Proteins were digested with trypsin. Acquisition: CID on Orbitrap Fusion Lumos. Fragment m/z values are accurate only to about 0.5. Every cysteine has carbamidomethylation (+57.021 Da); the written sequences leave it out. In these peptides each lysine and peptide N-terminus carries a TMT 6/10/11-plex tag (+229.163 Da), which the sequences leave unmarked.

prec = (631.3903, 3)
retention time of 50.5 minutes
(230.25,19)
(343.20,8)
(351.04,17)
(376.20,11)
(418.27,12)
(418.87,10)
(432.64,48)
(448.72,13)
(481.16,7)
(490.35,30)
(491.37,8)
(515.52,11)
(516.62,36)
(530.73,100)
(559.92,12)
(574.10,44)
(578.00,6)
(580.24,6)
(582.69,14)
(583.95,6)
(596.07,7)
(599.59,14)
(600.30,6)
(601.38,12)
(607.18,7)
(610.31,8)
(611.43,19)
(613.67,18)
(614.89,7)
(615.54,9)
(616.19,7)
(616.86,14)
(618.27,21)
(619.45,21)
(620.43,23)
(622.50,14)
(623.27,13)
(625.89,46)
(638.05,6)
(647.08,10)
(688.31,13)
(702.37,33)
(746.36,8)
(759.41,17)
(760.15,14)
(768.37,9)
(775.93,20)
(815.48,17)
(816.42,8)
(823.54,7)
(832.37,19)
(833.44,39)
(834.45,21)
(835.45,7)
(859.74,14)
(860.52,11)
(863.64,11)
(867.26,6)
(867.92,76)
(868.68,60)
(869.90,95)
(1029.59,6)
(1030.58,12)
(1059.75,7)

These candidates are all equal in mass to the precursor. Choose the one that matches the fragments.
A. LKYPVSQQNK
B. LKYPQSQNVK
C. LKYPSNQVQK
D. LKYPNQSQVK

It's A: LKYPVSQQNK.

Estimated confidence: very strong, 99%
Ion assignments: 376.20 is y1; 490.35 is y2; 618.27 is y3; 746.36 is y4; 833.44 is y5; 1029.59 is y7; 515.52 is y7^2+; 775.93 is y9^2+; 343.20 is b1; 351.04 is b2^2+; 863.64 is b3; 432.64 is b3^2+; 1059.75 is b5; 530.73 is b5^2+; 574.10 is b6^2+; 638.05 is b7^2+; 702.37 is b8^2+; 759.41 is b9^2+; 600.30 is y3-18; 601.38 is y3-17; 491.37 is y2 M+1; 834.45 is y5 M+1